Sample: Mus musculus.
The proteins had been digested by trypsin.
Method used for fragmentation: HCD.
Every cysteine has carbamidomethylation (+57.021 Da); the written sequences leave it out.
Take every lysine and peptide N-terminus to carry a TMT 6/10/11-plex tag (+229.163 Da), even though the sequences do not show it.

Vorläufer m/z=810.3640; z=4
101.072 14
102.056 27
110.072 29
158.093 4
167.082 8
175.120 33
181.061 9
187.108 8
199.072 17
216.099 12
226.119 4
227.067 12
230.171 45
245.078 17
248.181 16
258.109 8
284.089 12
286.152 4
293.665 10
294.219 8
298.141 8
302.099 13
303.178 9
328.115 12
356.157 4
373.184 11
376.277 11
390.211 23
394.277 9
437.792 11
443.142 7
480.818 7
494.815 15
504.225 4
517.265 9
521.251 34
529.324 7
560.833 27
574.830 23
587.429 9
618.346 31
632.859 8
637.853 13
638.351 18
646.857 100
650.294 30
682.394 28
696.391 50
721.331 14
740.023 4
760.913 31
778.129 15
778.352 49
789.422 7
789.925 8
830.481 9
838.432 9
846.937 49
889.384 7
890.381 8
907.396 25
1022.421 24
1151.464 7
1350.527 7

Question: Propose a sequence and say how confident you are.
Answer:
  KLSSNCSGVEGDVT[+79.9663]DEDEGAEMSQR (almost certain, 99%)

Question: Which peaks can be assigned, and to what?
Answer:
ion	m/z
Imm-Q	101.07
Imm-E	102.06
y1-17	158.09
y1	175.12
int SQ	216.10
int DE-18	227.07
whole tag	230.17
int DE	245.08
int EGA	258.11
int EGD-18	284.09
y2-17	286.15
b1(2+)	294.22
int EGD	302.10
y2	303.18
y3-17	373.18
y3	390.21
b3(2+)	394.28
b4(2+)	437.79
b5(2+)	494.82
y4-17	504.23
y4	521.25
b6(2+)	574.83
b1	587.43
b7(2+)	618.35
b8-18(2+)	637.85
b8-18(2+) iso1	638.35
b8(2+)	646.86
y5	650.29
b9(2+)	696.39
y6	721.33
b10(2+)	760.91
y7	778.35
b11(2+)	789.42
b11(2+) iso1	789.93
b12(2+)	846.94
y8-18	889.38
y8	907.40
y9	1022.42
y10	1151.46

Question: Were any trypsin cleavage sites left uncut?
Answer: Missed sites: 1, after K1.

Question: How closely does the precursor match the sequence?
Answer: Against the calculated m/z of 810.3625, the error is +1.9 ppm.